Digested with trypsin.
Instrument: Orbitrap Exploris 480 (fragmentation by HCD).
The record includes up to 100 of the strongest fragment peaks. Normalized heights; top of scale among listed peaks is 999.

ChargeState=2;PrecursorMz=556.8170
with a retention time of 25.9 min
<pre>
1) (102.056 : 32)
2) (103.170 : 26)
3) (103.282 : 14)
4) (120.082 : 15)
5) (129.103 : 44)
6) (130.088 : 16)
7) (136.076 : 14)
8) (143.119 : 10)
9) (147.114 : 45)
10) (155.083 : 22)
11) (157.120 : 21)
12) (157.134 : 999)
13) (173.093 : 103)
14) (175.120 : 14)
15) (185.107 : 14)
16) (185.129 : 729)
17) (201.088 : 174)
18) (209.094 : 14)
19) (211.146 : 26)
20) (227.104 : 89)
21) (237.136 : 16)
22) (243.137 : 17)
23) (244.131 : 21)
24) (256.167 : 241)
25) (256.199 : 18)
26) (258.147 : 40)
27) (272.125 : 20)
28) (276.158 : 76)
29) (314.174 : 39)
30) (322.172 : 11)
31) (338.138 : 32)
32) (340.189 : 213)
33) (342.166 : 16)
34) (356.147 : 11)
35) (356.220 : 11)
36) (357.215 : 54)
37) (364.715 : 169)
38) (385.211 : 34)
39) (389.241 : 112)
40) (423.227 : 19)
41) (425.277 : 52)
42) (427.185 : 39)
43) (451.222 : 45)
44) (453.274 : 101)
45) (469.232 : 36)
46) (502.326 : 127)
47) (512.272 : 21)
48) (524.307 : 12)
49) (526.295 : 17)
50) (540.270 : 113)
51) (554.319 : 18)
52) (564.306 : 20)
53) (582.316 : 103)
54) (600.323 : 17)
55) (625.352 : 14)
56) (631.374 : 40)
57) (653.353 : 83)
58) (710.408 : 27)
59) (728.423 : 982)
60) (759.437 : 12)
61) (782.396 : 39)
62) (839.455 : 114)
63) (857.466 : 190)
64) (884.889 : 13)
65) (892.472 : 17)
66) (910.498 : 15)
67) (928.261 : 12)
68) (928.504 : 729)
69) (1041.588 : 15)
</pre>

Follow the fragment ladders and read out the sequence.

Precursor at m/z 556.8170 and 2+, hence neutral mass 1111.619 Da.

y-ion ladder, read starting at the C-terminus, from H2O plus a proton (19.018):
y1 147.114: +128.096 = K
y2 276.158: +129.044 = E
y3 389.241: +113.083 = L/I
y4 502.326: +113.085 = L/I
y5 631.374: +129.048 = E
y6 728.423: +97.049 = P
y7 857.466: +129.043 = E
y8 928.504: +71.038 = A
y9 1041.588: +113.084 = L/I
From the last y ion up to MH+: 71.04 = A

Start at 1.007 (a proton) and follow the b series from the N-terminus:
b2 185.129: +184.122 = a gap that fits A + L/I (order open)
b3 256.167: +71.038 = A
b4 385.211: +129.044 = E

Matched to ALAEPELIEK, 1111.612 Da calc. Caveat: nothing in these steps tells L from I.

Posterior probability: 99%
Ions assigned: 102.056 (imm(E)); 129.103 (y1-H2O); 130.088 (y1-NH3); 147.114 (y1); 157.134 (a2); 173.093 (int AE-CO); 185.129 (b2); 201.088 (int AE); 209.094 (int EP-H2O); 227.104 (int EP); 243.137 (int EL); 256.167 (b3); 258.147 (y2-H2O); 276.158 (y2); 314.174 (int LAE); 338.138 (int EPE-H2O); 340.189 (int PEL); 356.147 (int EPE); 356.220 (int ELI); 357.215 (a4); 364.715 (y6 2+); 385.211 (b4); 389.241 (y3); 427.185 (int AEPE); 453.274 (int PELI); 469.232 (int EPEL); 502.326 (y4); 582.316 (int PELIE); 631.374 (y5); 710.408 (y6-H2O); 728.423 (y6); 839.455 (y7-H2O); 857.466 (y7); 910.498 (y8-H2O); 928.504 (y8); 1041.588 (y9)